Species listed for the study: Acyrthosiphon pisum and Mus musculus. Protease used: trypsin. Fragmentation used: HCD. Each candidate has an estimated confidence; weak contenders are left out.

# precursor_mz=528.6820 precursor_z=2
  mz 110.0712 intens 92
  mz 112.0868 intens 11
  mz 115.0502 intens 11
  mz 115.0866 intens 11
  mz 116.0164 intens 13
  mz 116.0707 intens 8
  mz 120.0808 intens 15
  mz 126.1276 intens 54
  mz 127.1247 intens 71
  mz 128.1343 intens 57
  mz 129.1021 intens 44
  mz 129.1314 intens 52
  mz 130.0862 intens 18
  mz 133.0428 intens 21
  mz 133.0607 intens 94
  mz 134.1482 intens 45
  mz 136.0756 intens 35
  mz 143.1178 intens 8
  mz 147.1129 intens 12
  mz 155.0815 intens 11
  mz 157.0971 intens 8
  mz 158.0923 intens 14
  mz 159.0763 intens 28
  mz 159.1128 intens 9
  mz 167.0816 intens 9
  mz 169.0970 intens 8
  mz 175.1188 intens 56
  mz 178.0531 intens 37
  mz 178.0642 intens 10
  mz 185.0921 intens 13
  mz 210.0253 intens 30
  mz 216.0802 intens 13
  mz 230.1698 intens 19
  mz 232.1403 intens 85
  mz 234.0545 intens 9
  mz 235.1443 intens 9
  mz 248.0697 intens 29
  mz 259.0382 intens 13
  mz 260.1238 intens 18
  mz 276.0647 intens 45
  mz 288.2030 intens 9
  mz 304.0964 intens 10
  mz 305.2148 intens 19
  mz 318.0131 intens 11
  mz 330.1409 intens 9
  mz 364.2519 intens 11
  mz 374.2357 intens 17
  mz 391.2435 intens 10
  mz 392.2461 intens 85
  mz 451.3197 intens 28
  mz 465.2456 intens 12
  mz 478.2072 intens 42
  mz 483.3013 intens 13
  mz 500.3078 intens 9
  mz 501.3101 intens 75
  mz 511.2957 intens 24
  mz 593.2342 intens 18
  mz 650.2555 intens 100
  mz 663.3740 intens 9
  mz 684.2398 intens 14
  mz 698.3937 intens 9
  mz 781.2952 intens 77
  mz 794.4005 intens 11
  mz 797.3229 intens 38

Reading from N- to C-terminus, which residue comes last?
That is arginine (R).

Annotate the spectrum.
[(175.1188, "y1"), (232.1403, "y2"), (478.2072, "y4"), (593.2342, "y5"), (650.2555, "y6"), (781.2952, "y7"), (276.0647, "b2"), (158.0923, "y1-17"), (330.1409, "y3-17"), (248.0697, "a2"), (304.0964, "int MGD"), (112.0868, "Imm-R-17"), (133.0428, "Imm-C(cam)")]

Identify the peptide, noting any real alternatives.
DC[Carbamidomethyl]MGDMDGR, probability 0.99